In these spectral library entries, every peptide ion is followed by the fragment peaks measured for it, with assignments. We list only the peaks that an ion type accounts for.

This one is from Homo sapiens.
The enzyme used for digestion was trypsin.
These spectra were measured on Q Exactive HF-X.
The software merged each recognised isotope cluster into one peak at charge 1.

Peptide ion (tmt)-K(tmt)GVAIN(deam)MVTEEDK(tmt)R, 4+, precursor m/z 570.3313
2278.3032   1.00 [precursor],
1746.9337   0.08 [b12],
1691.8802   0.02 [y13],
1535.7947   0.02 [y11],
1464.7582   0.03 [y10],
1351.6722   0.13 [y9],
1272.7748   0.04 [b8],
1236.6450   0.22 [y8],
1173.7075   0.21 [b7],
1105.6046   0.02 [y7],
1042.6666   0.43 [b6],
927.6389   0.09 [b5],
899.6453   0.04 [a5],
814.5554   0.16 [b4],
786.5599   0.04 [a4],
776.4453   0.05 [y4],
743.5174   0.10 [b3],
715.5222   0.12 [a3],
647.4027   0.03 [y3],
644.4507   0.02 [b2],
578.3533   0.02 [b7-H2O 2+],
559.4312   0.03 [a1],
532.3769   0.53 [y2],
231.0974   0.02 [internal TE],
230.1700   0.29 [tag ion],
175.1189   0.11 [y1],
102.0548   0.02 [Imm-E]
Confidence: 0.99

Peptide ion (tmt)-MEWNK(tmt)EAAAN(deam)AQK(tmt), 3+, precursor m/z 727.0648
2179.1855   1.00 [precursor],
1689.9302   0.03 [y11],
1604.8162   0.36 [b10],
1489.7864   0.08 [b9],
1418.7524   0.12 [b8],
1390.7524   0.04 [a8],
1347.7124   0.11 [b7],
1276.6779   0.14 [b6],
1248.6820   0.07 [a6],
903.5132   0.02 [y7],
838.4285   0.04 [b11 2+],
832.4738   0.03 [y6],
790.3761   0.02 [b4],
761.4350   0.03 [y5],
752.4285   0.02 [y10 2+],
690.3996   0.07 [y4],
676.3332   0.03 [b3],
575.3724   0.36 [y3],
574.3214   0.03 [b5 2+],
504.3350   0.04 [y2],
490.2536   0.06 [b2],
462.2580   0.02 [a2],
376.2757   0.16 [y1],
361.2115   0.03 [b1],
333.2149   0.02 [a1],
230.1700   0.45 [tag ion]
Confidence: 0.99

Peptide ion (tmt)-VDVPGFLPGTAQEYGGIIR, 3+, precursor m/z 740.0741
1261.6538   0.96 [y12],
1243.6385   0.24 [y12-H2O],
1164.6014   0.29 [y11],
1147.5818   0.04 [y11-NH3],
1107.5800   0.11 [y10],
1006.5322   0.24 [y9],
957.5618   0.39 [b7],
935.4955   0.33 [y8],
929.5668   0.09 [a7],
918.4681   0.10 [y8-NH3],
917.4845   0.05 [y8-H2O],
844.4772   1.00 [b6],
816.4827   0.51 [a6],
807.4372   0.29 [y7],
789.4261   0.04 [y7-H2O],
697.4089   0.97 [b5],
678.3939   0.40 [y6],
640.3872   0.04 [b4],
584.2676   0.05 [internal PGTAQE],
543.3345   0.98 [b3],
515.3320   0.26 [y5],
458.3087   0.06 [y4],
455.2254   0.06 [internal PGTAQ],
444.2659   0.90 [b2],
329.2388   0.11 [b1],
327.1663   0.08 [internal PGTA],
302.1502   0.06 [internal PGF],
301.2440   0.07 [a1],
288.2031   0.07 [y2],
271.1767   0.07 [y2-NH3],
256.1295   0.24 [internal PGT],
238.1188   0.20 [internal PGT-H2O],
230.1704   0.31 [tag ion],
228.1345   0.07 [internal GGI],
200.1031   0.04 [internal AQ],
175.1191   0.26 [y1],
173.0922   0.04 [internal TA],
155.0816   0.30 [internal PG],
136.0758   0.07 [Imm-Y],
120.0809   0.80 [Imm-F],
101.0709   0.04 [Imm-Q]
Confidence: 0.99